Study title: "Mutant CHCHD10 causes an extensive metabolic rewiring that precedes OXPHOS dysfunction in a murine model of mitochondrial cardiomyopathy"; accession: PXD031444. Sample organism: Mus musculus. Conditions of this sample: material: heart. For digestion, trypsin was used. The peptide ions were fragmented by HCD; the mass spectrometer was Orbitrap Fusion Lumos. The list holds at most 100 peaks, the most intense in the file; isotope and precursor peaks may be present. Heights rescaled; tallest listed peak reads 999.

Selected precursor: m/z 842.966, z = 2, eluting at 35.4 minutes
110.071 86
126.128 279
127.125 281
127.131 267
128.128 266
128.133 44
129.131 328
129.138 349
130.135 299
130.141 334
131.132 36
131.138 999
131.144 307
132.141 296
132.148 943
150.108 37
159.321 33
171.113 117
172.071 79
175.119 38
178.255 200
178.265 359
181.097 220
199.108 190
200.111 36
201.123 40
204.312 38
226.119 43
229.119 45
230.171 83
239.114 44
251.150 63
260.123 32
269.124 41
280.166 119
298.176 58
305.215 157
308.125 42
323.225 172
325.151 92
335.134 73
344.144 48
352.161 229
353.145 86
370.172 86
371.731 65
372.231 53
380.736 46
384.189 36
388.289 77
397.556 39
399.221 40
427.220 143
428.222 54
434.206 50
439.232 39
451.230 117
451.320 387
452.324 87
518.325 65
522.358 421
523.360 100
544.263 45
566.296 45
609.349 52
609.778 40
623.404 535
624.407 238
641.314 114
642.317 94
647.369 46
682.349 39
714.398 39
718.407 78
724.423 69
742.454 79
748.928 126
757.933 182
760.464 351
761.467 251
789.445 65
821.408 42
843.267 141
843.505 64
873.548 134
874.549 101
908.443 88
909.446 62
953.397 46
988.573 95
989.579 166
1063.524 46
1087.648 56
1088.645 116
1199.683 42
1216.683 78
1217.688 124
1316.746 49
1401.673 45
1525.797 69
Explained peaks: 451.32 y1, 522.36 y2, 623.40 y3, 760.46 y4, 873.55 y5, 988.57 y6, 1087.65 y7, 1216.68 y8, 172.07 b2, 269.12 b3, 370.17 b4, 742.45 y4-H2O, 352.16 b4-H2O, 353.15 b4-NH3, 451.23 b5-H2O, 908.44 b9-NH3, 171.11 internal PT-CO, 181.10 internal PT-H2O, 199.11 internal PT, 201.12 internal TV, 229.12 internal VE, 239.11 internal HT, 251.15 internal LH, 280.17 internal PTV-H2O, 298.18 internal PTV, 344.14 internal EVD, 427.22 internal PTVE, 641.31 internal PTVEVD, 110.07 immonium H, 305.22 whole tag, 126.13 reporter ion, 127.13 reporter ion, 127.13 reporter ion, 128.13 reporter ion, 128.13 reporter ion, 129.13 reporter ion, 129.14 reporter ion, 130.14 reporter ion, 130.14 reporter ion, 131.13 reporter ion, 131.14 reporter ion, 131.14 reporter ion, 132.14 reporter ion, 132.15 reporter ion, 200.11 internal PT 13C, 428.22 internal PTVE 13C, 452.32 y1 13C, 523.36 y2 13C, 624.41 y3 13C, 642.32 internal PTVEVD 13C, 761.47 y4 13C, 874.55 y5 13C, 909.45 b9-NH3 13C
Candidates: {"GNPTVEVDLHTAK[TMTpro]": "99%"}
Formula: C67[13C]7H122N18[15N]2O24; Monoisotopic mass: 1683.9116 Da; Taxon: Mus musculus; Order taken from the database: G1-N2